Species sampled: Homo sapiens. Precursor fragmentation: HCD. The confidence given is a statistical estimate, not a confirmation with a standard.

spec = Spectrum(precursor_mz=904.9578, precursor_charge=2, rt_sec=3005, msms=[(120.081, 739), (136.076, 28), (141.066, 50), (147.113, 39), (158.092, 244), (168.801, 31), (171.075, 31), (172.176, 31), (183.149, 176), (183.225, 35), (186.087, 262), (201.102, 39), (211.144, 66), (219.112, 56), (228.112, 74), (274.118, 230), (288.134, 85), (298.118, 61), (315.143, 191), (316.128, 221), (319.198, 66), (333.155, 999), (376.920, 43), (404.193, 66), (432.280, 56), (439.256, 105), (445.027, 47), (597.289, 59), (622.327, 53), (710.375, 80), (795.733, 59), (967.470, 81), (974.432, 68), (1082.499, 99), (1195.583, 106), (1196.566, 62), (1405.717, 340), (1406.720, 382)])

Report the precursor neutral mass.
Using (m/z − 1.00728) × 2, the mass is 1807.901 Da.

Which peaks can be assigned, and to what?
y1 (147.113) | y3 (319.198) | y4 (432.280) | y6 (710.375) | y8 (967.470) | y9 (1082.499) | y10 (1195.583) | y12 (1405.717) | b2 (186.087) | b3 (333.155) | b4 (404.193) | b3-H2O (315.143) | b3-NH3 (316.128) | a2 (158.092) | internal PL-CO (183.149) | internal PL (211.144) | internal AF (219.112) | internal PLLD (439.256) | imm(F) (120.081) | imm(Y) (136.076) | y12 iso1 (1406.720)

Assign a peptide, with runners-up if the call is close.
NAFAPLLDEQYDLATK
Certainty: 99%

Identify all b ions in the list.
b2, b3 and b4.

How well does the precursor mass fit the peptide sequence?
The error is +1.0 ppm, given a calculated m/z of 904.9569.

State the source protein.
Golgi phosphoprotein 3 (GOLPH3, Q9H4A6), residues 251 to 266.